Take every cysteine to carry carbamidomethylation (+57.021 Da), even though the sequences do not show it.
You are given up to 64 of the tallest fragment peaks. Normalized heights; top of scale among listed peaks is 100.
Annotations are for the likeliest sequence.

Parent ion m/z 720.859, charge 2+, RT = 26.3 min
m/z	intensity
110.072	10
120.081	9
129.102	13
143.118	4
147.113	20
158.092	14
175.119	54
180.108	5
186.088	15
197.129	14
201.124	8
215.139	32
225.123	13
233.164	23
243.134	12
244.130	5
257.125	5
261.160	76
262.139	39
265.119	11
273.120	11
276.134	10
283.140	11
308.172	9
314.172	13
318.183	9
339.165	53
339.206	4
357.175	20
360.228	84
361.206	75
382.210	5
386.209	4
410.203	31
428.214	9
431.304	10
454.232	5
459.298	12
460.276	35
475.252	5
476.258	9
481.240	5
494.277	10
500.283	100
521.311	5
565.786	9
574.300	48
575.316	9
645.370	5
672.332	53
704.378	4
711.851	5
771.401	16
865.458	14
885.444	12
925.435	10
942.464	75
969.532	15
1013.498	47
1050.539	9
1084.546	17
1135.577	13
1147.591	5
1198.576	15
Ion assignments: 175.12 is y1 +R, 500.28 is y4 +PVE, 672.33 is y6 +GD, 771.40 is y7 +V, 885.44 is y8 +N, 942.46 is y9 +G, 1013.50 is y10 +A, 1084.55 is y11 +A, 1198.58 is y12 +N, 243.13 is b2 +EL, 357.18 is b3 +N, 428.21 is b4 +A, 158.09 is y1-NH3, 925.44 is y9-NH3, 225.12 is b2-H2O, 339.17 is b3-H2O, 410.20 is b4-H2O, 481.24 is b5-H2O, 215.14 is a2, 711.85 is parent-H2O(2+), 186.09 is int NA, 197.13 is int PV, 257.13 is int NAA
Suggested sequence: ELNAAGNVGDPVER, firm, 99%
Chemical formula: C59H97N19O23
Explained intensity: 48%
Bonds covered: 9 of 13
From protein: EF-hand domain-containing protein (PSYICH_LOCUS15239, A0A9P0D7L9)
Taxon: Psylliodes chrysocephalus
Residues whose order the peaks leave open: E1-L2, G9-D10, P11-E13

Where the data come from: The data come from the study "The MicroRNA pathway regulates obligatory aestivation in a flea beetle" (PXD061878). The sample was sourced from Psylliodes chrysocephalus. Sample conditions: material: whole body, adult females (pool of 4). The peptides come from proteins digested with trypsin. Spectra were recorded on Q Exactive using HCD fragmentation.